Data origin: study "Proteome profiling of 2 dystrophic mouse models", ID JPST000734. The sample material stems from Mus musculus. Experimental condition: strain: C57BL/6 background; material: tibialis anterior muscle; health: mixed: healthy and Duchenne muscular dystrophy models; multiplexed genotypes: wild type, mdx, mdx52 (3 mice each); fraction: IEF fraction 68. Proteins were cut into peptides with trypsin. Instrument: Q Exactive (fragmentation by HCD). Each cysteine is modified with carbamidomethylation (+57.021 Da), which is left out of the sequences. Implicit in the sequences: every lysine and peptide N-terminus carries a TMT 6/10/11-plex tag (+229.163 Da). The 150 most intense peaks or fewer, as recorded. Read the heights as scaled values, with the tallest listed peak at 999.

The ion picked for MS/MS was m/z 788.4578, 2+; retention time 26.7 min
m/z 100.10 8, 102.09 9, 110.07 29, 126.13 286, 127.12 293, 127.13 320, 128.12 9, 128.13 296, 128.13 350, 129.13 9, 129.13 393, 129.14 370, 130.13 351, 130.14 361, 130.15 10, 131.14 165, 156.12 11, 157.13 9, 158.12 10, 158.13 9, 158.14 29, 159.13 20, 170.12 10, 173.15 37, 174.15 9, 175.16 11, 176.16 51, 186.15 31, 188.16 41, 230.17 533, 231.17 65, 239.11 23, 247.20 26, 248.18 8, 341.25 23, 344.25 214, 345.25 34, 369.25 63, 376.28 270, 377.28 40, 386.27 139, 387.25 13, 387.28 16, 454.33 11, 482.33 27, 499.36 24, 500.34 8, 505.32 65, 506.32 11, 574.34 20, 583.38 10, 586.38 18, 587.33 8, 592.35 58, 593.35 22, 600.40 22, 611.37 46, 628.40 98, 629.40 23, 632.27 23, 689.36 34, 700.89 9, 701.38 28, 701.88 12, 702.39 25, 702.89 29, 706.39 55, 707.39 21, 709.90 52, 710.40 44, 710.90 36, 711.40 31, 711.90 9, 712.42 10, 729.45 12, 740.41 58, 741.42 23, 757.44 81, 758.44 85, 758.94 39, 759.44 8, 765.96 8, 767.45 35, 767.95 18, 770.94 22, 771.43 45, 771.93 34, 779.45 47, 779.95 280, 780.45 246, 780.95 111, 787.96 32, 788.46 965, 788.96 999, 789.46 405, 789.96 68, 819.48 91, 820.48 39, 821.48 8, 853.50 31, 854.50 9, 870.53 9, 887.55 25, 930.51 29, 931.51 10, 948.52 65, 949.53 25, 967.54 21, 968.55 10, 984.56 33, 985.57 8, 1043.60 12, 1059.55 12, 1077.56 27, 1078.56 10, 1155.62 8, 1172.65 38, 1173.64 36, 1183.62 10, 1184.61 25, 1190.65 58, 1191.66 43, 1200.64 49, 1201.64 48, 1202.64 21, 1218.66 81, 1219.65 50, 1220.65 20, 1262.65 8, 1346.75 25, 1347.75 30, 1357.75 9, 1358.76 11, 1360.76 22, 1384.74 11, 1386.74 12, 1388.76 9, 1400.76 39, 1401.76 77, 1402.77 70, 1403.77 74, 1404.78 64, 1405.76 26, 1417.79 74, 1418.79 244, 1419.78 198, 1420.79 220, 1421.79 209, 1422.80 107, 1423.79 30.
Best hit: RLEELNSEK (confidence 99%)
Modifications: only the fixed ones | Error: -1.5 ppm | Matched intensity: 73% | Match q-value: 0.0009 | Neutral mass: 1574.901 Da | Order not shown by the fragments: none
Assigned peaks: 376.28: y1, 505.32: y2, 592.35: y3, 706.39: y4, 819.48: y5, 948.52: y6, 1077.56: y7, 1190.65: y8, 386.27: b1, 499.36: b2, 628.40: b3, 757.44: b4, 870.53: b5, 984.56: b6, 1200.64: b8, 574.34: y3-H2O, 689.36: y4-NH3, 930.51: y6-H2O, 1059.55: y7-H2O, 482.33: b2-NH3, 611.37: b3-NH3, 740.41: b4-NH3, 853.50: b5-NH3, 967.54: b6-NH3, 1183.62: b8-NH3, 600.40: a3, 729.45: a4, 1172.65: a8, 779.45: p-H2O++, 779.95: p-NH3++, 788.46: p++, 230.17: tag ion, 126.13: reporter ion, 127.12: reporter ion, 127.13: reporter ion, 128.12: reporter ion, 128.13: reporter ion, 128.13: reporter ion, 129.13: reporter ion, 129.13: reporter ion, 129.14: reporter ion, 130.13: reporter ion, 130.14: reporter ion, 130.15: reporter ion, 131.14: reporter ion, 231.17: tag ion iso1, 377.28: y1 iso1, 387.28: b1 iso1, 506.32: y2 iso1, 593.35: y3 iso1, 629.40: b3 iso1, 707.39: y4 iso1, 741.42: b4-NH3 iso1, 780.45: p-NH3++ iso1, 780.95: p-NH3++ iso2, 788.96: p++ iso1, 789.46: p++ iso2, 789.96: p++ iso3, 820.48: y5 iso1, 821.48: y5 iso2, 854.50: b5-NH3 iso1, 931.51: y6-H2O iso1, 949.53: y6 iso1, 968.55: b6-NH3 iso1, 985.57: b6 iso1, 1078.56: y7 iso1, 1191.66: y8 iso1, 1201.64: b8 iso1